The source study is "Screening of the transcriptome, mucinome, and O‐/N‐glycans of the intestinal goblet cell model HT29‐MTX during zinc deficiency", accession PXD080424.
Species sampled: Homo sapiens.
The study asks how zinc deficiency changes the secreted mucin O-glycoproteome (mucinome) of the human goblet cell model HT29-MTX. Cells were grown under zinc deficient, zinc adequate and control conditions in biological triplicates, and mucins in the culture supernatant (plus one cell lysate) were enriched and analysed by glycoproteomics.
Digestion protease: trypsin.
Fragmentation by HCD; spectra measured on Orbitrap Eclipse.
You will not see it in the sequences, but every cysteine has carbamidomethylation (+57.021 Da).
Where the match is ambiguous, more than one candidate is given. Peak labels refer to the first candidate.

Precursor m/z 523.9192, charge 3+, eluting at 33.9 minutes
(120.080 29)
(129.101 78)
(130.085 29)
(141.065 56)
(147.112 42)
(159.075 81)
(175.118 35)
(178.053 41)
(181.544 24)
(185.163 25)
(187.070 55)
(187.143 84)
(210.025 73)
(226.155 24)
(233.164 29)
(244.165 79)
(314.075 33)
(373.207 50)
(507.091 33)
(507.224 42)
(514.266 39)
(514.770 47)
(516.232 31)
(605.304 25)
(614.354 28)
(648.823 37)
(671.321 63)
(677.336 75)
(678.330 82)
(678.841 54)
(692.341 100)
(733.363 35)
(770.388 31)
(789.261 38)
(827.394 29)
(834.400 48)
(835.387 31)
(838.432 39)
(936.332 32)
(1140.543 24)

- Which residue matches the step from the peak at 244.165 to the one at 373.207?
  For a gap of 129.042, the match is glutamate (E), with residue mass 129.043.

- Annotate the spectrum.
  y1-18 at 129.101; y1-17 at 130.085; y1 at 147.112; a2 at 159.075; b2 at 187.070; y2-18 at 226.155; y2 at 244.165; y3 at 373.207; y11^2 at 605.304; y6 at 614.354; y12^2 at 648.823; y13^2 at 692.341; y8 at 838.432

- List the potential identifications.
  GESSEELSHGLAEPK [0.99]

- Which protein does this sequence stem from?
  Clarin-3 (CLRN3, Q8NCR9), residues 58 to 72.

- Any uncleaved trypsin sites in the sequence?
  No missed sites.

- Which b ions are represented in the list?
  b2.